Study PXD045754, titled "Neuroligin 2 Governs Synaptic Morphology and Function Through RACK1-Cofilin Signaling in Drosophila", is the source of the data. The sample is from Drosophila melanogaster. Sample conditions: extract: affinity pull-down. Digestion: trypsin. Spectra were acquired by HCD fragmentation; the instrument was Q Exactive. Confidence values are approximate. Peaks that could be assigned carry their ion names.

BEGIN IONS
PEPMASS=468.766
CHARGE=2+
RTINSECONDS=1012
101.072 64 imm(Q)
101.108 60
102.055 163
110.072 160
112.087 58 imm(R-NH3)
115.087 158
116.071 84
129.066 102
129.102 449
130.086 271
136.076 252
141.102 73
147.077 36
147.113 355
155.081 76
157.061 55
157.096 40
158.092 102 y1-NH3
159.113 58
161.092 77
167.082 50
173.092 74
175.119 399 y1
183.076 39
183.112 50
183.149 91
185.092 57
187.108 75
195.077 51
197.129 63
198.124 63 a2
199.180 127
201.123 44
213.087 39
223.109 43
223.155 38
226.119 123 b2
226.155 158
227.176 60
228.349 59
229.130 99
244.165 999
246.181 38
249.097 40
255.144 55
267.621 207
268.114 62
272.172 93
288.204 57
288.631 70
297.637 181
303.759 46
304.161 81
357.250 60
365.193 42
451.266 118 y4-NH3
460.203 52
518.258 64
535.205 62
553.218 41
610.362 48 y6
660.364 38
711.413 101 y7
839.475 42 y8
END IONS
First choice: PQTAAPPVR (medium)